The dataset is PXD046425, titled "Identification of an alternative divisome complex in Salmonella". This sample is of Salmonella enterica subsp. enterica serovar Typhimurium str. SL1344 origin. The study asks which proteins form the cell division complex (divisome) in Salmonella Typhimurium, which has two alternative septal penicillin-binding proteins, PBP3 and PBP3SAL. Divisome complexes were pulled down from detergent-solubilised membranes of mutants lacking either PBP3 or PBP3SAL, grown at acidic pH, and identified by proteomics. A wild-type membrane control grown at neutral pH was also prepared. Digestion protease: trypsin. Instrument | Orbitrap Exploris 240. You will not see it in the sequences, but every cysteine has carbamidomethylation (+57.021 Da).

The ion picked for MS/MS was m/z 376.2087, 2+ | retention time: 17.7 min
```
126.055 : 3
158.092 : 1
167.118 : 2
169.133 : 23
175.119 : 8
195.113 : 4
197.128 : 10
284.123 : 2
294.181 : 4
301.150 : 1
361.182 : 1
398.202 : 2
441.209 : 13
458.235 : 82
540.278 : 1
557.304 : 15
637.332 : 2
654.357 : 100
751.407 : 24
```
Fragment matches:
175.119,y1 +R
361.182,y3 +GE
458.235,y4 +P
557.304,y5 +V
654.357,y6 +P
195.113,b2 +PP
294.181,b3 +V
158.092,y1-NH3
441.209,y4-NH3
540.278,y5-NH3
637.332,y6-NH3
167.118,a2
751.407,precursor
169.133,internal-PV-CO
197.128,internal-PV
284.123,internal-PGE
Best match: PPVPGER - confident, 99%
Theoretical neutral mass: 750.4024 Da; Mass error: +0.5 ppm; Bonds covered: 5 of 6; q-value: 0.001; Precursor neutral mass: 750.403 Da